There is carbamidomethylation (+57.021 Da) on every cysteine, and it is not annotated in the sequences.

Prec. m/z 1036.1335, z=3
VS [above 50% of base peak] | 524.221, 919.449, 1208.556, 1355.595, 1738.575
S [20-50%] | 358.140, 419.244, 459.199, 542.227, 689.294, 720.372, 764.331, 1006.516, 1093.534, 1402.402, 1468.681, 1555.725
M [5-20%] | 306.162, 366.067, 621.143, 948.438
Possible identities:
1. QMVTTFGMSDIGPWSLM[Oxidation]DSSAQSDVIMR	0.90
Mods: oxidation on M17 | Elemental formula: C131H208N34O45S4 | Calculated monoisotopic mass: 3105.3916 Da | Precursor error: -4.1 ppm | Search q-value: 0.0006 | Residues whose order the peaks leave open: Q1-I11, G12-W14, S20-Q22, S23-V25, M27-R28
Fragment matches: [(1208.56, "y11"), (1355.60, "y12"), (1555.73, "y14"), (1006.52, "y9"), (720.37, "y6"), (1468.68, "y13"), (1093.53, "y10"), (419.24, "y3"), (306.16, "y2"), (948.44, "y17 2+")]

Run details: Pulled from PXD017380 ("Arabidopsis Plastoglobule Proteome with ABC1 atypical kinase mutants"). The sample was sourced from Arabidopsis thaliana. The sample: strain: Col-0; time: 2.5 weeks growth; medium: soil, 16 hour photoperiod. The peptides come from proteins digested with trypsin. MS/MS acquired on Q Exactive.